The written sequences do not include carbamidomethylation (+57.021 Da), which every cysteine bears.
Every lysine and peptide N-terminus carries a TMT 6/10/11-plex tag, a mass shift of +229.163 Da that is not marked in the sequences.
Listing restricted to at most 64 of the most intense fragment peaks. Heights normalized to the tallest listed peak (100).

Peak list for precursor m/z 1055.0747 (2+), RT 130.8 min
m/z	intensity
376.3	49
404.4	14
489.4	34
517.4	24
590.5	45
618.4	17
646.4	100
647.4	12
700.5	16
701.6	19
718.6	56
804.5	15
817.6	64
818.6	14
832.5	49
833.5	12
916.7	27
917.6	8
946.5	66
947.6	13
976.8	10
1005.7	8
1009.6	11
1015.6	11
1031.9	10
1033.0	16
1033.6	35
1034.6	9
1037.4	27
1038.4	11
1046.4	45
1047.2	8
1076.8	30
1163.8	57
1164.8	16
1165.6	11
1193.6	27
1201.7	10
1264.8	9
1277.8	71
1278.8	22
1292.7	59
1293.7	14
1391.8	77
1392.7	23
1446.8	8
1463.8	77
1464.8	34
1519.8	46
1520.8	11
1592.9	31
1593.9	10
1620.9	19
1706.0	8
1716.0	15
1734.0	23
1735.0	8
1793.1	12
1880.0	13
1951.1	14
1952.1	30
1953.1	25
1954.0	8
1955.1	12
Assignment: SSLEWNSCVVQTLK [0.99]
Modifications: only the fixed ones
Molecular formula: C87[13C]8H155N21[15N]2O28S
Mass error: +0.3 ppm
Bonds covered: 13 of 13
Measured neutral mass: 2108.135 Da
Residues the ladder does not order: none
Ions assigned:
b4: 646.4
b10: 1391.8
y10: 1463.8
y9: 1277.8
b6: 946.5
y5: 817.6
b9: 1292.7
y8: 1163.8
y4: 718.6
b5: 832.5
y1 or a2: 376.3
b11: 1519.8
y3: 590.5
prec-18(2+): 1046.4
b7: 1033.6
y2 or a3: 489.4
y10 iso1: 1464.8
y11: 1592.9
y7: 1076.8
b8: 1193.6
y6: 916.7
b3: 517.4
b10 iso1: 1392.7
b13: 1734.0
y9 iso1: 1278.8
y4-17: 701.6
b12: 1620.9
a4: 618.4
y8 iso1: 1164.8
y4-18: 700.5
a5: 804.5
b13-18: 1716.0
b2: 404.4
b9 iso1: 1293.7
y5 iso1: 818.6
b6 iso1: 947.6
b4 iso1: 647.4
y13: 1793.1
b5 iso1: 833.5
b11 iso1: 1520.8
b7-18: 1015.6
y11 iso1: 1593.9
b7 iso1: 1034.6
y6 iso1: 917.6
y12: 1706.0
y10-17: 1446.8
b13 iso1: 1735.0

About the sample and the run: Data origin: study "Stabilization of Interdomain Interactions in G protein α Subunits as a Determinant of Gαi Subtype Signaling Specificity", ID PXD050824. The biological source of the sample is Homo sapiens. The digest was prepared with trypsin. Instrument: Orbitrap Fusion (fragmentation by CID). Fragments were measured at unit resolution, so match them within 0.5 m/z.